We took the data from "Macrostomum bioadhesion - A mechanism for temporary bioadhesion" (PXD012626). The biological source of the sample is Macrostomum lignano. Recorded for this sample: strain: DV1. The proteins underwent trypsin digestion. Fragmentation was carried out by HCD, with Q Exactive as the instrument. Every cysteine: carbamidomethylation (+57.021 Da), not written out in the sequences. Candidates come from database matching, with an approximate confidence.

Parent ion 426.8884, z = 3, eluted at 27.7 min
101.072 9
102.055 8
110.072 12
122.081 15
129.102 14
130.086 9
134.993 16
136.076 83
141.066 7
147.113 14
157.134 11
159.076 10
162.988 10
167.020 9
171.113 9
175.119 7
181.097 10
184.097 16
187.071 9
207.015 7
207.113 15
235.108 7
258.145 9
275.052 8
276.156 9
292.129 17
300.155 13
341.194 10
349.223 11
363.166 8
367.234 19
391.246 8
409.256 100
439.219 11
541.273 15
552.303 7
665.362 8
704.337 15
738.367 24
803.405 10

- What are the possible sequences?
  {"IAYQVYAEGHK": "firm"}

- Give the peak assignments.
  101.072 imm. Q | 102.055 imm. E | 110.072 imm. H | 129.102 y1-H2O | 130.086 y1-NH3 | 136.076 imm. Y | 147.113 y1 | 157.134 a2 | 341.194 y3 | 363.166 internal AYQ | 541.273 y5 | 704.337 y6 | 803.405 y7
Another precursor seems to contribute: LGELYEK (2+, m/z 426.23): 171.113 b2 | 276.156 y2 | 300.155 b3 | 439.219 y3 | 552.303 y4 | 738.367 y6